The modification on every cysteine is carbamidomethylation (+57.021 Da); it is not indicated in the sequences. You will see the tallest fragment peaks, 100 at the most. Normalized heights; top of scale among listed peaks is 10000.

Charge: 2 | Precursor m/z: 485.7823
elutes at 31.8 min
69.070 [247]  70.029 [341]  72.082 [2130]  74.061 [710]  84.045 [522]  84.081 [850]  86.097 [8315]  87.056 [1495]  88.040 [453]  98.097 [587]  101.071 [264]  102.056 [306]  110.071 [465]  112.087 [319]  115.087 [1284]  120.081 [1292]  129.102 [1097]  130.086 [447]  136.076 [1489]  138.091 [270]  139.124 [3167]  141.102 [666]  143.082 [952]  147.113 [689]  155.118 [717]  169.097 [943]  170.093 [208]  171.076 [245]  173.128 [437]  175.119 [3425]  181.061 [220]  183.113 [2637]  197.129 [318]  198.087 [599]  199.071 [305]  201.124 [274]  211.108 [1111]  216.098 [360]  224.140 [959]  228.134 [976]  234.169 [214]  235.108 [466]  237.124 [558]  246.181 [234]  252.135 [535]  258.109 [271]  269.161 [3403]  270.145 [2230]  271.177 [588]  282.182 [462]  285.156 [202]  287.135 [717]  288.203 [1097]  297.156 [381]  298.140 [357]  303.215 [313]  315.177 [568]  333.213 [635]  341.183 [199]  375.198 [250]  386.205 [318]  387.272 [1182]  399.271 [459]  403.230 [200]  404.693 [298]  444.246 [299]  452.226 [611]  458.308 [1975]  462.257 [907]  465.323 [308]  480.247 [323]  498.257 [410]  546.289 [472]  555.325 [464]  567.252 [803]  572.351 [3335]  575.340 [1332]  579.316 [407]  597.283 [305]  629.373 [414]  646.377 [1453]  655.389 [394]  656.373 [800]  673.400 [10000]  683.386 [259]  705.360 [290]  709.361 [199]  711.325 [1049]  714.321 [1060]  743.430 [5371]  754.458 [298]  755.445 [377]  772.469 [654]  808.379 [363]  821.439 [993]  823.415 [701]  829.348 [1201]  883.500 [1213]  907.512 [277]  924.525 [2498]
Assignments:
86.097 Imm-L/I
743.430 y7
72.082 Imm-V
87.056 Imm-N
646.377 y6
575.340 y5
211.108 b2-17
129.102 y1-18
228.134 b2
462.257 y4
84.081 Imm-K-17
147.113 y1
333.213 y3
315.177 y6-17^2+
84.045 Imm-E-18
282.182 internal PAI
130.086 y1-17
498.257 internal PAIES
102.056 Imm-E
444.246 y4-18
246.181 y2
Possible identities:
1. INPAIESVK [99%]
Modifications: none | Calculated monoisotopic mass: 969.5495 Da | Precursor mass error: +0.6 ppm | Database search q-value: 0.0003 | Protein: Pyrrolidone-carboxylate peptidase (pcp, A0A0B7GRI8) | Protein positions: 16-24
Probably co-isolated: AADFDNYR, 2+, precursor 486.22. Ions: b2 143.082, y1 175.119, b3 258.109, y3 452.226, y4 567.252, y5 714.321, y6 829.348

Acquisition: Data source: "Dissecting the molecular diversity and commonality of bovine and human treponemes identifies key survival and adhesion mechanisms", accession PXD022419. Experimental condition: organism: Treponema phagedenis; material: cell pellet. The proteins underwent trypsin digestion. The instrument was Q Exactive.